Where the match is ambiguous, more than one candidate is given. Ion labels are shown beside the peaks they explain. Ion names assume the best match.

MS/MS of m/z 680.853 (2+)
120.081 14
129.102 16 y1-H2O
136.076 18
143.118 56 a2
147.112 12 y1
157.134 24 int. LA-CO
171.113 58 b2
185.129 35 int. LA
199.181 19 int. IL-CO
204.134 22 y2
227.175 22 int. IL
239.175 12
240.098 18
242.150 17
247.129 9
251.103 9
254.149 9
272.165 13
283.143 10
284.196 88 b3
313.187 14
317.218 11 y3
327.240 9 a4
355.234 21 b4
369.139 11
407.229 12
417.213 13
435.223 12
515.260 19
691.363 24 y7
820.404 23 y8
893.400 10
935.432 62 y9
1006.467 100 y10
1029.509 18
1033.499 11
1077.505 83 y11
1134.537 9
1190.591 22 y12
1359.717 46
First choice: GILAADES(fo)TGTIGK, 0.40; or GILAADEST(fo)GTIGK, 0.25; or GILAADESTGT(fo)IGK, 0.25
Too few site-determining ions to place the modification firmly.

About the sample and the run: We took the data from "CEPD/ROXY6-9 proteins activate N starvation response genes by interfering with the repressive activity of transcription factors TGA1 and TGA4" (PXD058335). Sample from Arabidopsis thaliana. Recorded for this sample: strain: Col-0; material: root; treatment: biotin 150 µM, 1 h; extract: streptavidin pull-down of biotinylated proteins. Protease: trypsin. The instrument was Q Exactive HF. Note that fragments of known charge are reported as if singly charged.